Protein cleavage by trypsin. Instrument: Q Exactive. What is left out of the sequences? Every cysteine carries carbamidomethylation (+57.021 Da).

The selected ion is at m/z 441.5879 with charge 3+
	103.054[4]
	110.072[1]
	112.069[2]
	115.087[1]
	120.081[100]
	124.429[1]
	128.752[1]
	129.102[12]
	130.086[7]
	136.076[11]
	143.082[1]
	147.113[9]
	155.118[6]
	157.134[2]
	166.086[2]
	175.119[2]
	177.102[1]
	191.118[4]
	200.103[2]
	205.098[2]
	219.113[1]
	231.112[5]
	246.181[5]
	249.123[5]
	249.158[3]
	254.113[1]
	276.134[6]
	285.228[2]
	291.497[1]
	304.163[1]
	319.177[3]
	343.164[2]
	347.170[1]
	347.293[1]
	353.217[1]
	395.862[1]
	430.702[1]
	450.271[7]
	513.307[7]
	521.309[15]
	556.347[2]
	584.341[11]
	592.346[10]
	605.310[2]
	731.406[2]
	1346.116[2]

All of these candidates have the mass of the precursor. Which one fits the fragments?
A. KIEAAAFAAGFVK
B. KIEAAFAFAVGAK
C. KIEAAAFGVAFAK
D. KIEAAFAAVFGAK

Choice A (KIEAAAFAAGFVK). Match counts for b and y ions: 8 for A, 4 for B, 5 for C and 5 for D.

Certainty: confident, 99%
Peak annotations: 120.081 F immonium, 521.309 y5, 129.102 y1-H2O, 584.341 b6, 592.346 y6, 147.113 y1, 450.271 y4, 513.307 b5, 130.086 y1-NH3, 276.134 AGF internal, 246.181 y2, 191.118 AF-CO internal, 731.406 b7, 200.103 AAG internal, 556.347 a6, 343.164 EAAA internal, 205.098 GF internal, 347.170 FAAG internal, 115.087 AA-CO internal, 219.113 AF internal, 143.082 AA internal, 353.217 b3-H2O, 177.102 GF-CO internal